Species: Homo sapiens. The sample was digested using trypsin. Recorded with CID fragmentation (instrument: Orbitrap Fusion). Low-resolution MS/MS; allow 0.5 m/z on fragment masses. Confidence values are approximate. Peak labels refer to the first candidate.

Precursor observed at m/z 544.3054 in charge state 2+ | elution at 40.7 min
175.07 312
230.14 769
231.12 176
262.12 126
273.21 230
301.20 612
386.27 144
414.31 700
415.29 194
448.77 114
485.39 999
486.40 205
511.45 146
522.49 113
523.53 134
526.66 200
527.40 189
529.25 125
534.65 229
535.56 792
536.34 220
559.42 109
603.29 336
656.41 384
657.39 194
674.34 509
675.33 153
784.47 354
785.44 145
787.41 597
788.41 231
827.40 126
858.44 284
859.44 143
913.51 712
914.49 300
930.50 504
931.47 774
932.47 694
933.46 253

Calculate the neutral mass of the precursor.
1086.596 Da, the result of (m/z minus 1.00728) times 2.

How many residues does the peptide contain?
The peptide is 8 residues long.

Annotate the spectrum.
175.07  y1 +R
603.29  y5
674.34  y6 +A
787.41  y7 +L
301.20  b1 +[TMT6plex]-A
414.31  b2 +L
485.39  b3 +A
656.41  b5 +GN
784.47  b6 +Q
913.51  b7 +E
529.25  y4-NH3
273.21  a1
386.27  a2
535.56  precursor-H2O^2
415.29  b2+i
486.40  b3+i
657.39  b5+i
675.33  y6+i
785.44  b6+i
788.41  y7+i
914.49  b7+i

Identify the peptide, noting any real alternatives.
[TMT6plex]-ALAGNQER (99%)

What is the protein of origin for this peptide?
Alpha-2-macroglobulin (A2M, Q7SIH1, Bos taurus), residues 1192 to 1199.